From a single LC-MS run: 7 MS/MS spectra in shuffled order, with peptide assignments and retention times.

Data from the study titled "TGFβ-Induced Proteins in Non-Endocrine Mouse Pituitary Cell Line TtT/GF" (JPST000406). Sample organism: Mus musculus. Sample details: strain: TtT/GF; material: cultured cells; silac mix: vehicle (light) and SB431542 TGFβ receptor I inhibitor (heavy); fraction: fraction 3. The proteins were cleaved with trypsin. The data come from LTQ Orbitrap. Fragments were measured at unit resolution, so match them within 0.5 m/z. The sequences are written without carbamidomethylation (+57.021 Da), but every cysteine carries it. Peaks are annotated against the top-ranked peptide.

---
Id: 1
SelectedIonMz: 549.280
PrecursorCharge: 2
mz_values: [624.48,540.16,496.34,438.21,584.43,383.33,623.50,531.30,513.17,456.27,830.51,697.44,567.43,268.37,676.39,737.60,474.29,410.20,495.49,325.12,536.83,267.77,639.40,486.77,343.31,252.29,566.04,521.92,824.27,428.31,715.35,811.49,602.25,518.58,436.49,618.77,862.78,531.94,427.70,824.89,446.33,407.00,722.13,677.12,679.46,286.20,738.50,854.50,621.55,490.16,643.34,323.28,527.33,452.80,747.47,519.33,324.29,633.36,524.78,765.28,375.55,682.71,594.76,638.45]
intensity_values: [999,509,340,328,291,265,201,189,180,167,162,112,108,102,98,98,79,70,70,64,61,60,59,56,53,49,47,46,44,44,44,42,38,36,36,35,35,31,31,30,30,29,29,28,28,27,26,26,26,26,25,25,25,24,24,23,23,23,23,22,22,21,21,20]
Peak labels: 268.37 = y2+; 383.33 = y3+; 496.34 = y4+; 567.43 = y5+; 624.48 = y6+; 737.60 = y7+; 474.29 = b5+; 531.30 = b6+; 830.51 = b9+; 343.31 = b4-H2O+; 456.27 = b5-H2O+; 584.43 = b7-H2O+; 697.44 = b8-H2O+; 540.16 = precursor-H2O++; 738.50 = y7+ 13C
Proposed peptide: EGSSIGAIDSR(+6.02), probability 99%
Elution time: 38.1 minutes

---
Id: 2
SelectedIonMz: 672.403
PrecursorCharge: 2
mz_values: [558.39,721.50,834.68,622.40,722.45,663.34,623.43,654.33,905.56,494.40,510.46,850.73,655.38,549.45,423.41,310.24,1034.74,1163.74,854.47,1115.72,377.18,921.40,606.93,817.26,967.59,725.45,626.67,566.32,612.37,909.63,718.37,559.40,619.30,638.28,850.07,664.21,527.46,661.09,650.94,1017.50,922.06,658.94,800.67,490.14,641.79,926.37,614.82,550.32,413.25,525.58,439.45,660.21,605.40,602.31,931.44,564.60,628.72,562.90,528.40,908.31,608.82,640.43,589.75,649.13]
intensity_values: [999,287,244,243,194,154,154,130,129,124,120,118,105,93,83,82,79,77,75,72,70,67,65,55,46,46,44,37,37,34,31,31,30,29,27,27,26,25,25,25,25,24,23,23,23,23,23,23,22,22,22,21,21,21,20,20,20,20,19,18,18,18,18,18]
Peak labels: 310.24 = y2+; 423.41 = y3+; 494.40 = y4+; 622.40 = y5+; 721.50 = y6+; 834.68 = y7+; 905.56 = y8+; 1115.72 = y10+; 558.39 = y10++; 439.45 = b4+; 510.46 = b5+; 850.73 = b8+; 1034.74 = b10+; 1163.74 = b11+; 549.45 = y10-H2O++; 663.34 = precursor-H2O++
Proposed peptide: IDPLALVQAIER(+6.02), probability 99%
Elution time: 94.5 minutes

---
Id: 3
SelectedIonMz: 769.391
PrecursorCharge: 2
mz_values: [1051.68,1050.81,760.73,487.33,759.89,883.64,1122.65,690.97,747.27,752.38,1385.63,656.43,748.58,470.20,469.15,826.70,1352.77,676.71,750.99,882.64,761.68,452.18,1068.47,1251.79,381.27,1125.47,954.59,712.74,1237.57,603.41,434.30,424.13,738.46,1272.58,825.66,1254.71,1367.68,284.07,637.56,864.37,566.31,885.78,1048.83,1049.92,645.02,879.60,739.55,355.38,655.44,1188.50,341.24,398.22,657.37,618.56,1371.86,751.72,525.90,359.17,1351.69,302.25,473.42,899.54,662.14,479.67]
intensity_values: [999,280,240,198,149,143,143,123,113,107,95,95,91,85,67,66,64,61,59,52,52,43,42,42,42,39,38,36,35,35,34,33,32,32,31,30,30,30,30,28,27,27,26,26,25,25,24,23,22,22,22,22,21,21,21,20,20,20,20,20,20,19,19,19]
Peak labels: 656.43 = y5+; 826.70 = y7+; 883.64 = y8+; 954.59 = y9+; 1051.68 = y10+; 1122.65 = y11+; 1352.77 = y13+; 487.33 = b5+; 655.44 = b7+; 882.64 = b10+; 1068.47 = b11+; 1125.47 = b12+; 1272.58 = b13+; 1385.63 = b14+; 284.07 = b3-NH3+; 398.22 = b4-H2O+; 469.15 = b5-H2O+; 566.31 = b6-H2O+; 752.38 = b9-NH3+; 864.37 = b10-H2O+; 1254.71 = b13-H2O+; 1367.68 = b14-H2O+; 470.20 = b5-NH3+ or y4+; 760.73 = precursor-H2O++; 657.37 = y5+ 13C
Proposed peptide: GQDDAPAGGIWGFIK(+6.02), probability 99%
Elution time: 79.9 minutes

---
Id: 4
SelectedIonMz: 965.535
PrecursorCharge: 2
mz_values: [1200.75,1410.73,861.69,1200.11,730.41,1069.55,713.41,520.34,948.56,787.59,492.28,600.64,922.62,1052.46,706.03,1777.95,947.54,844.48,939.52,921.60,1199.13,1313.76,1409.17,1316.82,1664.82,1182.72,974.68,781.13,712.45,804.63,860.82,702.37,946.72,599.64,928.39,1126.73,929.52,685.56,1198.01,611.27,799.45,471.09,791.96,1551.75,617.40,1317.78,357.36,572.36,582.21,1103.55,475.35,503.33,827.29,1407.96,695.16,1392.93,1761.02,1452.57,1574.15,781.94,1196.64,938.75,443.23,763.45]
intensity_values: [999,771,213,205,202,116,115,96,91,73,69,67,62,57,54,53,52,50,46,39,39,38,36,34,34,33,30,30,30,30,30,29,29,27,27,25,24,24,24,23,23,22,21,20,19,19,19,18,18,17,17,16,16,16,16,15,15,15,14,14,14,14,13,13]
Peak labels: 804.63 = y7+; 861.69 = y8+; 974.68 = y9+; 1200.75 = y11+; 1313.76 = y12+; 1410.73 = y13+; 706.03 = y13++; 520.34 = b4+; 730.41 = b6+; 1069.55 = b9+; 1126.73 = b10+; 1551.75 = b14+; 1664.82 = b15+; 1777.95 = b16+; 1182.72 = y11-H2O+; 712.45 = b6-H2O+; 713.41 = b6-NH3+; 939.52 = b8-NH3+; 1052.46 = b9-NH3+; 492.28 = a4+; 702.37 = a6+; 799.45 = a7+; 928.39 = a8+
Proposed peptide: LENYPIPELGPNDVLLK(+6.02), probability 99%
Elution time: 81.6 minutes

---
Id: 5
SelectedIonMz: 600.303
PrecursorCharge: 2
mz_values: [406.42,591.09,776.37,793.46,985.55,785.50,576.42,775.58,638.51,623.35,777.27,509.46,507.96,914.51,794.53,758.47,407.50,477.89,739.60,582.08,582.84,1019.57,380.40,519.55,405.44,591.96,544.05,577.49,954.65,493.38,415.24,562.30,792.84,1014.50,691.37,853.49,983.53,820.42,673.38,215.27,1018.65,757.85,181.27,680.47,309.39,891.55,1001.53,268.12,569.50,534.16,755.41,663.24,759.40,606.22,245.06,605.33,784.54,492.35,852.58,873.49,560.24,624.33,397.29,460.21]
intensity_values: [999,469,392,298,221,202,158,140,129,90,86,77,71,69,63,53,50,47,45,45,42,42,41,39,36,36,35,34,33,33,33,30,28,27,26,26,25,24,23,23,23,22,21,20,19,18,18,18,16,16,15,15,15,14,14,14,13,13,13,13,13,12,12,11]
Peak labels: 181.27 = y1+; 380.40 = y3+; 509.46 = y4+; 638.51 = y5+; 785.50 = y6+; 914.51 = y7+; 985.55 = y8+; 493.38 = y8++; 544.05 = y9++; 215.27 = b2+; 415.24 = b4+; 562.30 = b5+; 691.37 = b6+; 820.42 = b7+; 891.55 = b8+; 1019.57 = b9+; 673.38 = b6-H2O+; 591.09 = precursor-H2O++
Proposed peptide: LTAEFEEAQR(+6.02), probability 99%
Elution time: 40.8 minutes

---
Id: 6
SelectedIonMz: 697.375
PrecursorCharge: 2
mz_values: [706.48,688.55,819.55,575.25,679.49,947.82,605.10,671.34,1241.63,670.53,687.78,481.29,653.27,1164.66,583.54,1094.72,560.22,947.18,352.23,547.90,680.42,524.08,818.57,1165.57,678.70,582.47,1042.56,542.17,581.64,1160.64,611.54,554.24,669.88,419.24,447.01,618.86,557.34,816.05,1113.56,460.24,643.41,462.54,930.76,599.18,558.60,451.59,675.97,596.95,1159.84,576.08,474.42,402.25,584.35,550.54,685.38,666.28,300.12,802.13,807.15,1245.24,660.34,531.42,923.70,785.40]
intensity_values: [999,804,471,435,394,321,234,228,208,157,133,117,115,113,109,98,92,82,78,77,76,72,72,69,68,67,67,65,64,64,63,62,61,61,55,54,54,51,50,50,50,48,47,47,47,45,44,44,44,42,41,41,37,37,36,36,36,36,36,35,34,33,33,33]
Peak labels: 352.23 = y3+; 481.29 = y4+; 706.48 = y6+; 819.55 = y7+; 947.82 = y8+; 474.42 = y8++; 1094.72 = y9+; 547.90 = y9++; 583.54 = y10++; 300.12 = b3+; 575.25 = b5+; 785.40 = b7+; 1042.56 = b9+; 1113.56 = b10+; 1241.63 = b11+; 557.34 = b5-H2O+; 670.53 = b6-H2O+; 671.34 = b6-NH3+; 419.24 = a4+; 688.55 = precursor-H2O++; 576.08 = b5+ 13C
Proposed peptide: IDAFQLPQEAQK(+6.02), probability 99%
Elution time: 56.4 minutes

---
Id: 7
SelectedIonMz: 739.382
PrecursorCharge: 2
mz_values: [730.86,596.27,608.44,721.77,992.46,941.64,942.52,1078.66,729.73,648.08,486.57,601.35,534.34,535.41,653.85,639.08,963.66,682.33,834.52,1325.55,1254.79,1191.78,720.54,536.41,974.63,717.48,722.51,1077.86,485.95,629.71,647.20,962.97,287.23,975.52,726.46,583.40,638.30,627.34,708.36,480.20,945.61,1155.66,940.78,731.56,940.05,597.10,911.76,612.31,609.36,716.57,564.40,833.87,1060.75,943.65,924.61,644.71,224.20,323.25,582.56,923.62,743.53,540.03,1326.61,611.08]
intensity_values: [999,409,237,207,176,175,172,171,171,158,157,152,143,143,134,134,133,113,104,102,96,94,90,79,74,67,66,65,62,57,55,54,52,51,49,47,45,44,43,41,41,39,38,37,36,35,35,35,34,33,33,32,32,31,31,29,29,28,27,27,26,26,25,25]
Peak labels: 224.20 = y2+; 323.25 = y3+; 486.57 = y4+; 601.35 = y5+; 834.52 = y7+; 963.66 = y8+; 1078.66 = y9+; 540.03 = y9++; 1191.78 = y10+; 596.27 = y10++; 653.85 = y11++; 682.33 = y12++; 287.23 = b3+; 743.53 = b7+; 992.46 = b9+; 1155.66 = b10+; 1254.79 = b11+; 1325.55 = b12+; 583.40 = y5-H2O+; 717.48 = y6-H2O+; 945.61 = y8-H2O+; 1060.75 = y9-H2O+; 627.34 = b6-NH3+; 726.46 = b7-NH3+; 974.63 = b9-H2O+; 730.86 = precursor-H2O++; 1326.61 = b12+ 13C
Proposed peptide: NGDLDEVK(+6.02)DYVAK(+6.02), probability 99%
Elution time: 47.1 minutes